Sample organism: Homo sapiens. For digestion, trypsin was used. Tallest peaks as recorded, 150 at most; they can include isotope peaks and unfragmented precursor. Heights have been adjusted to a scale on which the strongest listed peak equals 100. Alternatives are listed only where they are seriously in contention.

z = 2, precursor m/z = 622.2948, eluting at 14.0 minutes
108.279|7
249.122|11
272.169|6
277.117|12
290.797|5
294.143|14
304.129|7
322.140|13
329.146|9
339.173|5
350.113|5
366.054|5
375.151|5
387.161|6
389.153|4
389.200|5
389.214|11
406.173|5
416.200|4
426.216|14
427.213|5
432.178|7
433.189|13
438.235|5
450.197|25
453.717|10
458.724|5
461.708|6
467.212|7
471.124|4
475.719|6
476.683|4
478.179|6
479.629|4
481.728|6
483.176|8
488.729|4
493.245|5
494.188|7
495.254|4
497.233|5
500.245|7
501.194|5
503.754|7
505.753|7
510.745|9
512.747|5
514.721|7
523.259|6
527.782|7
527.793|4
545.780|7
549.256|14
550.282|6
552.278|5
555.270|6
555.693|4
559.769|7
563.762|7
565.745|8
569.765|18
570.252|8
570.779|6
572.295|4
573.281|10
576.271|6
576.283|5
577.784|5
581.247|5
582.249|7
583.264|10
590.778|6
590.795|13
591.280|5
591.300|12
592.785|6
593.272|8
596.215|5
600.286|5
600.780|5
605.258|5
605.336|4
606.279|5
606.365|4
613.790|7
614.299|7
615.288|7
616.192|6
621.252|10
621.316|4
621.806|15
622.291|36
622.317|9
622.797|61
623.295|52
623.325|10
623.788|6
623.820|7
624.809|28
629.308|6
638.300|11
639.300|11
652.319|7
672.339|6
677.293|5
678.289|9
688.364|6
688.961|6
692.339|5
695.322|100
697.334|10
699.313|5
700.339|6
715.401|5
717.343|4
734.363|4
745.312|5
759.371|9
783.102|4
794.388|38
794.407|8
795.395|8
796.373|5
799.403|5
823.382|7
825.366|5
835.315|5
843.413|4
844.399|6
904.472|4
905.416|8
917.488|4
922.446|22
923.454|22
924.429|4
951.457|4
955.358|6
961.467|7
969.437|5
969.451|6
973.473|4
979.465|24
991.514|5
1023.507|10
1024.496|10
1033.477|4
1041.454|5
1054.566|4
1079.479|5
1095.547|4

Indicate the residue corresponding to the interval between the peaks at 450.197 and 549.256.
A gap of 99.059 fits valine (V), residue mass 99.068.

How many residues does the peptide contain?
The peptide has 10 residues.

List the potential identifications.
(cam)-YTQVGPDHNR
Estimated confidence: 85%
Other contenders: -

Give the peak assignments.
294.143 -> a2, 304.129 -> b2-H2O, 322.140 -> b2, 426.216 -> y3, 432.178 -> b3-H2O, 450.197 -> b3, 549.256 -> b4, 606.279 -> b5, 613.790 -> p-NH3²⁺, 622.291 -> p²⁺, 638.300 -> y5, 678.289 -> y6-NH3, 695.322 -> y6, 794.388 -> y7, 795.395 -> y7 13C, 905.416 -> y8-NH3, 922.446 -> y8, 923.454 -> y8 13C, 1023.507 -> y9

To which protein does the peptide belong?
ATP-dependent RNA helicase A (DHX9, Q08211), residues 200 to 209.

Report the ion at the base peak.
m/z 695.322 is assigned as y6, that is, the last 6 residues (GPDHNR), charge 1+.

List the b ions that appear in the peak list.
b2, b3, b4 and b5.